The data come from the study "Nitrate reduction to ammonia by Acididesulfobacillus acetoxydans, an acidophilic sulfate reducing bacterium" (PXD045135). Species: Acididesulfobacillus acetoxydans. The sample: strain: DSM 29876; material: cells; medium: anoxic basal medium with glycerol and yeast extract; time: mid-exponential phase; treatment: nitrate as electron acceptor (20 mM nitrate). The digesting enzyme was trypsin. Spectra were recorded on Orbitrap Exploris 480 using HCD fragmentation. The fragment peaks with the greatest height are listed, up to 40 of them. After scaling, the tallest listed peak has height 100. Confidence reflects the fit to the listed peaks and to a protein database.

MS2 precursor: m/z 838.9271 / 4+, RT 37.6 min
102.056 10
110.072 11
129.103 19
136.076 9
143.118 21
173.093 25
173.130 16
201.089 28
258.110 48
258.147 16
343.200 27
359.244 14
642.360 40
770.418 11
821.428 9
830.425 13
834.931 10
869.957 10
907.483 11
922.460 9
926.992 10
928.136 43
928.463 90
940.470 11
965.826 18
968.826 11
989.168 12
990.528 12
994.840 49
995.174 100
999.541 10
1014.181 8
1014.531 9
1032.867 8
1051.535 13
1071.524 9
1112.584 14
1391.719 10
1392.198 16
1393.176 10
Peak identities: 359.244 (y3), 642.360 (y6), 770.418 (y7), 907.483 (y8), 869.957 (y15++), 990.528 (y17++), 1391.719 (y24++), 928.136 (y24+++), 965.826 (y25+++), 994.840 (y26+++), 1051.535 (y28+++), 201.089 (b2), 258.110 (b3), 173.093 (a2), 258.147 (internal EK), 102.056 (imm(E)), 110.072 (imm(H)), 136.076 (imm(Y)), 928.463 (y24+++ isotope), 995.174 (y26+++ isotope)
Top candidate: AEGISISDDELNEKLVQLAEQYHQPADALR
Chance of being right: 0.90
Mods: none
Formula: C144H230N40O52
Theoretical neutral mass: 3351.6583 Da
Bond coverage: 11 of 29
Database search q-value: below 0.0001
Source protein: Trigger factor (tig, A0A8S0Y1G2)
Organism: Acididesulfobacillus acetoxydans